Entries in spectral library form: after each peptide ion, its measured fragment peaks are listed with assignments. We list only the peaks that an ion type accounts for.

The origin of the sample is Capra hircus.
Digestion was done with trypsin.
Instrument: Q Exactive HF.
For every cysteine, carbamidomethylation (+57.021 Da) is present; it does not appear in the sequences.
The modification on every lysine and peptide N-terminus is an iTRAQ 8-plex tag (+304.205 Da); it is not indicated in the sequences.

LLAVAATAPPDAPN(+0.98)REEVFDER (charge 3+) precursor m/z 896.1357
m/z:112.087, height:3, assignment:imm R-NH3
m/z:158.092, height:6, assignment:y1-NH3
m/z:171.113, height:3, assignment:internal-AV
m/z:175.119, height:30, assignment:y1
m/z:286.150, height:3, assignment:y2-H2O
m/z:287.136, height:5, assignment:y2-NH3
m/z:304.162, height:100, assignment:y2
m/z:310.141, height:5, assignment:internal-PPD
m/z:390.298, height:6, assignment:a1
m/z:418.293, height:43, assignment:b1
m/z:503.383, height:5, assignment:a2
m/z:531.377, height:25, assignment:b2
m/z:540.262, height:10, assignment:y8++
m/z:566.263, height:4, assignment:y4
m/z:574.419, height:3, assignment:a3
m/z:597.773, height:14, assignment:y9++
m/z:602.414, height:23, assignment:b3
m/z:646.302, height:3, assignment:y10++
m/z:665.327, height:6, assignment:y5
m/z:681.820, height:15, assignment:y11++
m/z:701.483, height:13, assignment:b4
m/z:772.521, height:11, assignment:b5
m/z:776.356, height:8, assignment:y6-H2O
m/z:827.875, height:5, assignment:y14-NH3++
m/z:836.394, height:6, assignment:y14++
m/z:843.554, height:6, assignment:b6
m/z:923.405, height:5, assignment:y7
m/z:926.597, height:7, assignment:b7-H2O
m/z:1079.505, height:6, assignment:y8
m/z:1135.064, height:3, assignment:y21++
m/z:1177.509, height:4, assignment:y9-NH3
m/z:1192.121, height:5, assignment:b20++
Match confidence: confident, 99%

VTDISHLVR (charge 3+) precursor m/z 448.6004
m/z:110.071, height:100, assignment:imm H
m/z:112.087, height:5, assignment:imm R-NH3
m/z:175.119, height:31, assignment:y1
m/z:207.089, height:6, assignment:internal-SH-H2O
m/z:217.082, height:9, assignment:internal-TD
m/z:223.155, height:12, assignment:internal-HL-CO
m/z:225.099, height:30, assignment:internal-SH
m/z:251.150, height:16, assignment:internal-HL
m/z:257.160, height:6, assignment:y2-NH3
m/z:262.670, height:21, assignment:y4++
m/z:274.189, height:15, assignment:y2
m/z:306.186, height:8, assignment:y5++
m/z:338.182, height:24, assignment:internal-ISH
m/z:369.259, height:6, assignment:y3-H2O
m/z:376.282, height:8, assignment:a1
m/z:387.271, height:41, assignment:y3
m/z:404.277, height:36, assignment:b1
m/z:437.252, height:6, assignment:internal-SHLV
m/z:487.315, height:11, assignment:b2-H2O
m/z:505.323, height:7, assignment:b2
m/z:524.330, height:24, assignment:y4
m/z:602.339, height:5, assignment:b3-H2O
m/z:611.363, height:44, assignment:y5
m/z:620.353, height:56, assignment:b3
m/z:724.445, height:13, assignment:y6
m/z:839.481, height:8, assignment:y7
m/z:940.522, height:8, assignment:y8
Match confidence: confident, 99%

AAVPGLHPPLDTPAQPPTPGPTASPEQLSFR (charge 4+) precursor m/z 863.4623
m/z:101.071, height:17, assignment:imm Q
m/z:110.071, height:39, assignment:imm H
m/z:127.087, height:9, assignment:internal-PG-CO
m/z:155.082, height:20, assignment:internal-PG
m/z:167.118, height:8, assignment:internal-PP-CO
m/z:169.097, height:10, assignment:internal-PA
m/z:171.113, height:31, assignment:internal-AV
m/z:175.119, height:20, assignment:y1
m/z:181.097, height:23, assignment:internal-TP-H2O
m/z:195.113, height:33, assignment:internal-PP
m/z:199.108, height:25, assignment:internal-TP
m/z:227.102, height:8, assignment:internal-PE
m/z:238.119, height:11, assignment:internal-TPG-H2O
m/z:252.135, height:28, assignment:internal-PGP
m/z:256.130, height:7, assignment:internal-TPG
m/z:268.167, height:13, assignment:internal-AVP
m/z:270.146, height:8, assignment:internal-TPA
m/z:278.150, height:20, assignment:internal-PPT-H2O
m/z:296.160, height:58, assignment:internal-PPT
m/z:297.157, height:20, assignment:internal-PAQ
m/z:308.199, height:9, assignment:internal-PPL
m/z:326.171, height:8, assignment:internal-PLD
m/z:353.181, height:7, assignment:internal-PTPG
m/z:376.245, height:45, assignment:b1
m/z:405.223, height:9, assignment:internal-PGLH
m/z:409.218, height:10, assignment:y3
m/z:419.292, height:7, assignment:a2
m/z:423.224, height:36, assignment:internal-PPLD
m/z:447.282, height:69, assignment:b2
m/z:450.233, height:10, assignment:internal-PPTPG
m/z:475.789, height:15, assignment:b7++
m/z:518.358, height:16, assignment:a3
m/z:522.302, height:10, assignment:y4
m/z:524.269, height:19, assignment:internal-PPLDT
m/z:546.350, height:100, assignment:b3
m/z:616.820, height:14, assignment:y11++
m/z:650.364, height:17, assignment:y5
m/z:686.896, height:40, assignment:b11++
m/z:693.853, height:29, assignment:y13++
m/z:728.415, height:35, assignment:b12-H2O++
m/z:735.373, height:7, assignment:y14-H2O++
m/z:737.423, height:30, assignment:b12++
m/z:779.411, height:6, assignment:y6
m/z:785.515, height:13, assignment:a6
m/z:813.508, height:26, assignment:b6
m/z:841.430, height:52, assignment:y16++
m/z:876.455, height:72, assignment:y7
m/z:885.496, height:29, assignment:b15++
m/z:922.579, height:18, assignment:a7
m/z:950.570, height:68, assignment:b7
m/z:963.489, height:53, assignment:y8
m/z:1034.527, height:35, assignment:y9
m/z:1135.573, height:14, assignment:y10
m/z:1232.635, height:23, assignment:y11
m/z:1289.645, height:31, assignment:y12
m/z:1372.779, height:9, assignment:b11
m/z:1386.699, height:63, assignment:y13
m/z:1584.800, height:10, assignment:y15
Match confidence: confident, 99%